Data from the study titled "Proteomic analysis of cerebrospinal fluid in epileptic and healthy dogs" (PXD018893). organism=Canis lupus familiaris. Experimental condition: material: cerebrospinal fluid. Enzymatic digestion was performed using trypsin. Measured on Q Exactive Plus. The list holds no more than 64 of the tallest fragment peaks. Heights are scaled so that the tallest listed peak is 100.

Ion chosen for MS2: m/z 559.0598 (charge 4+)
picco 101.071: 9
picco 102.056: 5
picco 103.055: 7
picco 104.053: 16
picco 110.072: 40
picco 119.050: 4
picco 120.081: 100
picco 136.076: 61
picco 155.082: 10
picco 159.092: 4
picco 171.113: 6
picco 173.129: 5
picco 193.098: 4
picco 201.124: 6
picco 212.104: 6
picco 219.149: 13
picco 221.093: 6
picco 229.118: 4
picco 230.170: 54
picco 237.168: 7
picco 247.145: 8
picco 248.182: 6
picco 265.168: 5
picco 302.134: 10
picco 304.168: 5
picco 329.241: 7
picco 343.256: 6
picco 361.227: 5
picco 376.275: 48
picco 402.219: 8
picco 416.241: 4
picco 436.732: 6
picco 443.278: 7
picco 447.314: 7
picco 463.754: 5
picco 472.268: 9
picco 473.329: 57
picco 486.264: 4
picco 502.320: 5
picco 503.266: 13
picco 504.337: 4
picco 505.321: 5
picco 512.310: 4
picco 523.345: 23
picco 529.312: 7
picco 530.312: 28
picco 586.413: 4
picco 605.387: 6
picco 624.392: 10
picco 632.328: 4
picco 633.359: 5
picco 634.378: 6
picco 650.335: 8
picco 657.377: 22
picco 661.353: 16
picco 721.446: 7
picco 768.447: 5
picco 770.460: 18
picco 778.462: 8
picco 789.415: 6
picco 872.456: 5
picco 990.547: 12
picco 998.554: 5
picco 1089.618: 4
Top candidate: (tmt)-VNSMQTVFVGYGPTFK(tmt)
Match confidence: 0.99
Modifications: a TMT 6/10/11-plex tag on the N-terminus and a TMT 6/10/11-plex tag on K16
Elemental formula: C98[13C]8H163N21[15N]2O27S
Monoisotopic mass: 2232.2019 Da
Mass error: +3.7 ppm
Bonds covered: 11 of 15
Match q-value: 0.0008
Protein: Autotaxin (ENPP2, A0A8C0YTW1)
Residues: 628-643
Organism: Canis lupus
Neutral mass: 2232.210 Da
Stretches of unproven order: T6-V9, G10-Y11
Peak identities:
101.071: immonium Q
104.053: immonium M
120.081: immonium F
136.076: immonium Y
155.082: internal GP
173.129: internal TV-CO
193.098: internal GY-CO
201.124: internal TV
219.149: internal VF-CO
221.093: internal GY
230.170: tag ion
247.145: internal VF
304.168: internal FVG
329.241: b1
361.227: y4^2
376.275: y1
443.278: b2
502.320: a3
512.310: b3-H2O
523.345: y2
530.312: b3
624.392: y3
633.359: a4
661.353: b4
721.446: y4
778.462: y5
789.415: b5
872.456: b6-H2O
998.554: y7